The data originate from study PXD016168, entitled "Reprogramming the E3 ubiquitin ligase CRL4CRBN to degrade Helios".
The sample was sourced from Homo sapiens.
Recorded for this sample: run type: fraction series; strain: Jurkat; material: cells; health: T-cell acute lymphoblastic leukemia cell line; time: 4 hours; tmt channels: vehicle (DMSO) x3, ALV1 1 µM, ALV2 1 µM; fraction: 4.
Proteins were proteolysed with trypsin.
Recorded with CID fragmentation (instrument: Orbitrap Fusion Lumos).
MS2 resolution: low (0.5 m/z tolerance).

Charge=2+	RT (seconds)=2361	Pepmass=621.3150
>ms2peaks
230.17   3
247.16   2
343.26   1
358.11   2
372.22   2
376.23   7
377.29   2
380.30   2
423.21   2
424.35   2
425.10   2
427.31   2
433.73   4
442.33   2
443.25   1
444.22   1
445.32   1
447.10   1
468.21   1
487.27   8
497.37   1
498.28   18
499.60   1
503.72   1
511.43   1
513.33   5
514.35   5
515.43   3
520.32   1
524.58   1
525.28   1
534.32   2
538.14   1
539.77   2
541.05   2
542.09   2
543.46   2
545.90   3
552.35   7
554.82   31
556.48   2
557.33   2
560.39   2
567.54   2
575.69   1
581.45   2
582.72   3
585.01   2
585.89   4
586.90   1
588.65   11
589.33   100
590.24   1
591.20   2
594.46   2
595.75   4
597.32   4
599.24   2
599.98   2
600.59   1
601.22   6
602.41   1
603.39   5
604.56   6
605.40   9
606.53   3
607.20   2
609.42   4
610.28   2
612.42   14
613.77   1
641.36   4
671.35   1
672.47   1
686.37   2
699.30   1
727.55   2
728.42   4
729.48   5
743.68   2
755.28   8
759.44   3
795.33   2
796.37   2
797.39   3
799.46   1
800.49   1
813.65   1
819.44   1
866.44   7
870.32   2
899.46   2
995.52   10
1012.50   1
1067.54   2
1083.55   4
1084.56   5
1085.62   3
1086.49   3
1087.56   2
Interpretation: (+229.16)-AADPGPGAELD
Probability: 80%
Lower-ranked matches: n/a
Measured neutral mass: 1240.615 Da
Assigned peaks:
m/z 247.16: y(2)+
m/z 376.23: y(3)+
m/z 377.29: y(3)+ M+1
m/z 487.27: b(3)+
m/z 601.22: y(6)+
m/z 602.41: y(6)+ M+1
m/z 612.42: p-H2O++
m/z 641.36: b(5)+
m/z 755.28: y(8)+
m/z 866.44: b(8)+
m/z 995.52: b(9)+